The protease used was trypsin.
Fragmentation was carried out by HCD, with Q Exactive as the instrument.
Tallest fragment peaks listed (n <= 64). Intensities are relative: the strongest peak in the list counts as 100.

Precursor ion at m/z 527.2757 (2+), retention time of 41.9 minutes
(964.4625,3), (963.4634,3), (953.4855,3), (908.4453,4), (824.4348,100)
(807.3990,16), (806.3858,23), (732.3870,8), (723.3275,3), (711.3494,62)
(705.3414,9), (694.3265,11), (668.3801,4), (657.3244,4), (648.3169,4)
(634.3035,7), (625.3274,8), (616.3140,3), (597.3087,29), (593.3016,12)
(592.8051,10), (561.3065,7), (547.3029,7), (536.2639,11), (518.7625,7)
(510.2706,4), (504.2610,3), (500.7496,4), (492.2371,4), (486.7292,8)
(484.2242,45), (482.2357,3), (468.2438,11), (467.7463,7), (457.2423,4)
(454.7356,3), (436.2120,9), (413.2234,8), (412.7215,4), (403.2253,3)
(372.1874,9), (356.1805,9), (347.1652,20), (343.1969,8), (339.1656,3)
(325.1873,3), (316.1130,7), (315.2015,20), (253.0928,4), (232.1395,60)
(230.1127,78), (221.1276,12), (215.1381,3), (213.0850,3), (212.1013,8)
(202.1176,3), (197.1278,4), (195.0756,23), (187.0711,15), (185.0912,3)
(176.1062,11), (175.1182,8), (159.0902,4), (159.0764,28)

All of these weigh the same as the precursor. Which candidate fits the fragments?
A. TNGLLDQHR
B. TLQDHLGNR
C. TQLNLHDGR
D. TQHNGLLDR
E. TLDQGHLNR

The peptide is TQLNLHDGR (C). Matches (b and y ions) = 1 for A, 5 for B, 12 for C, 5 for D and 2 for E.

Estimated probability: 0.99
Peaks accounted for:
175.1182,y1
232.1395,y2
347.1652,y3
484.2242,y4
597.3087,y5
711.3494,y6
356.1805,y6^2
824.4348,y7
412.7215,y7^2
230.1127,b2
343.1969,b3
457.2423,b4
694.3265,y6-17
467.7463,y8-18^2
212.1013,b2-18
213.0850,b2-17
325.1873,b3-18
202.1176,a2
315.2015,a3
518.7625,p-17^2
253.0928,int(HD)